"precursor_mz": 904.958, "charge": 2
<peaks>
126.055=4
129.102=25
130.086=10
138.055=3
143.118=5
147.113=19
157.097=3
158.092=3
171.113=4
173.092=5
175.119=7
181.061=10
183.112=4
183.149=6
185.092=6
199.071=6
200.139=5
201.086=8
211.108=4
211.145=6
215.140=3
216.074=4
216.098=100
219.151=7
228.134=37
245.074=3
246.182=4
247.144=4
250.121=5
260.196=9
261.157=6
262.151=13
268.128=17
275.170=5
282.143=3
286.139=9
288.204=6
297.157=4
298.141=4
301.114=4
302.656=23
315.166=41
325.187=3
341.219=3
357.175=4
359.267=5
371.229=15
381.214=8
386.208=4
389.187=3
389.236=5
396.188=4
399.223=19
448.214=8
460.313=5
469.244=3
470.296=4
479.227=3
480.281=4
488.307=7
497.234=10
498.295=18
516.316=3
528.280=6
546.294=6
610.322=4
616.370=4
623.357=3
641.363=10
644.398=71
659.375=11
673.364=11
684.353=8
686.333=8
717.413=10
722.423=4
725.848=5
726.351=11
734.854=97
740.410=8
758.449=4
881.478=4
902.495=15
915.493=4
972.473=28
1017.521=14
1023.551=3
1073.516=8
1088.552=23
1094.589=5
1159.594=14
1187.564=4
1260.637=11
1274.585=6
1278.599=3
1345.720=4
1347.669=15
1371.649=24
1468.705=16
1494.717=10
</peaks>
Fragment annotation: {"175.119": "y1", "262.151": "y2", "448.214": "y4", "972.473": "y9", "1073.516": "y10", "1187.564": "y11", "1274.585": "y12", "1371.649": "y13", "686.333": "y13²⁺", "1468.705": "y14", "734.854": "y14²⁺", "228.134": "b2", "341.219": "b3", "158.092": "y1-NH3", "725.848": "y14-H2O²⁺", "211.108": "b2-NH3", "200.139": "a2", "282.143": "internal PPS", "325.187": "internal NLP", "357.175": "internal NLE", "396.188": "internal PPSN", "497.234": "internal PPSNT"}
Plausible peptides:
1. LNLPPSNTPANLEGESR - 99%
Modifications: none | Chemical formula: C76H125N23O28 | Explained intensity: 28% | Bonds covered: 10 of 16 | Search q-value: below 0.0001 | Species: Echinococcus multilocularis | Order taken from the database: L1-N2, P9-E13, G14-E15

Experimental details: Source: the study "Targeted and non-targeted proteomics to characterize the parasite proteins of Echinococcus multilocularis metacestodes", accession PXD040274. The sample comes from Echinococcus multilocularis. Vesicle tissue lysed in 8 M urea, reduced, alkylated, short SDS-PAGE, lane cut into five slices, in-gel trypsin digestion; nanoLC C18 40-min gradient on Q Exactive, data-dependent top-10 label-free acquisition. Peptides were generated by digestion with trypsin. Precursor fragmentation: HCD.